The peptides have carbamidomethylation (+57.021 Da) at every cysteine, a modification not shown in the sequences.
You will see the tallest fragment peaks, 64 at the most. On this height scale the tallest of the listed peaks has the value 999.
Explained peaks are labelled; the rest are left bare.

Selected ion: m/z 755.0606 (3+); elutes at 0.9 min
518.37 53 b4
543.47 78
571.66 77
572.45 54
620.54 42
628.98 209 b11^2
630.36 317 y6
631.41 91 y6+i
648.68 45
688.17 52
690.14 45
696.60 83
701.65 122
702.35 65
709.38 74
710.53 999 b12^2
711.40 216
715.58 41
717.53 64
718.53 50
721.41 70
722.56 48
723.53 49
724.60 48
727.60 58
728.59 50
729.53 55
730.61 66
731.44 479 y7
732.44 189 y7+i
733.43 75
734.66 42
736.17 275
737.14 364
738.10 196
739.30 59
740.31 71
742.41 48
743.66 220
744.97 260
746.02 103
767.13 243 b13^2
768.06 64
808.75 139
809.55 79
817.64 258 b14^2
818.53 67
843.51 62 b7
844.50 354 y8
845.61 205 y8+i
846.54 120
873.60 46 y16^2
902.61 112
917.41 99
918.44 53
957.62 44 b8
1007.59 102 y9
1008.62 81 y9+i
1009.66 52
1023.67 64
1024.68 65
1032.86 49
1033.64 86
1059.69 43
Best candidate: VVYRPDINQGNYLTPTDVAK (0.99)
Modified residues: none; Elemental formula: C101H159N27O32; Mass error: -2.0 ppm; Explained intensity: 46%; Cleavages seen: 7 of 19; Neutral mass: 2262.160 Da

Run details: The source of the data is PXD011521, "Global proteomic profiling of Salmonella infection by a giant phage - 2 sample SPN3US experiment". The study profiles the proteome of Salmonella enterica serovar Typhimurium cells infected with the giant phage SPN3US. It compares them with an uninfected culture at 20 minutes post infection. Each sample's gel lane was cut into six slices that were analysed separately. enzyme=trypsin. These spectra were measured on LTQ Orbitrap Velos. Fragment tolerance: 0.5 m/z.